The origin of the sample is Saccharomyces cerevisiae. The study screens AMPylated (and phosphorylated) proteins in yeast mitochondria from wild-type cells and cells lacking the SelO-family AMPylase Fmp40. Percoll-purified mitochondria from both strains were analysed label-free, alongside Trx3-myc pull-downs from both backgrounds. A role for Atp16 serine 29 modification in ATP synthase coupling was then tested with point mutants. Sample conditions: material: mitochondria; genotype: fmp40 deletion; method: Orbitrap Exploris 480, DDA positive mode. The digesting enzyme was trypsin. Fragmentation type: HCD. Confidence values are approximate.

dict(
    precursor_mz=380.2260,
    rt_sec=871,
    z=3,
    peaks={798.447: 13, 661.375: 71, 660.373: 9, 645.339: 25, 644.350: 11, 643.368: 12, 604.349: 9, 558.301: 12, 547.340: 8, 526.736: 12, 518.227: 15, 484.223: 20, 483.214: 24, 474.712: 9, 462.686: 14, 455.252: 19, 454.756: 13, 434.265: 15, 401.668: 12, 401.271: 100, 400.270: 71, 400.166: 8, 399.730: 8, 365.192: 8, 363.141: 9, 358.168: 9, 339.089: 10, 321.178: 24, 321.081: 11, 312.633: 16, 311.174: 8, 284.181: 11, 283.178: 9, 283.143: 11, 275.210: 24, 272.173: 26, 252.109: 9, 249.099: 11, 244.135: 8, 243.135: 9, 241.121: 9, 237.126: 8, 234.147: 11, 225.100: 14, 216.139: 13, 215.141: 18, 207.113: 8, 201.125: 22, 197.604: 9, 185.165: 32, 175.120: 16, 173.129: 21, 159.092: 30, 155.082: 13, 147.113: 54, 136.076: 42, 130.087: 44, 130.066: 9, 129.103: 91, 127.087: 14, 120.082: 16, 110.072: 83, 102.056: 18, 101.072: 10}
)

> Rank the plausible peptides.
LVQHNILSSK [almost certain, 99%]

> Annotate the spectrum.
immonium Q at 101.072; immonium H at 110.072; y1-H2O at 129.103; y1-NH3 at 130.087; y1 at 147.113; a2 at 185.165; y2 at 234.147; y3 at 321.178; int VQH at 365.192; y7++ at 399.730; y4 at 434.265; y8-H2O++ at 454.756; y8-NH3++ at 455.252; y5 at 547.340; y6-H2O at 643.368; y6-NH3 at 644.350; y6 at 661.375; y7 at 798.447

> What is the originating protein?
Mitochondrial MRF1 N(5)-glutamine methyltransferase MTQ1 (MTQ1, P53944), residues 164 to 173.

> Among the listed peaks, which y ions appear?
y1, y2, y3, y4, y5, y6 and y7.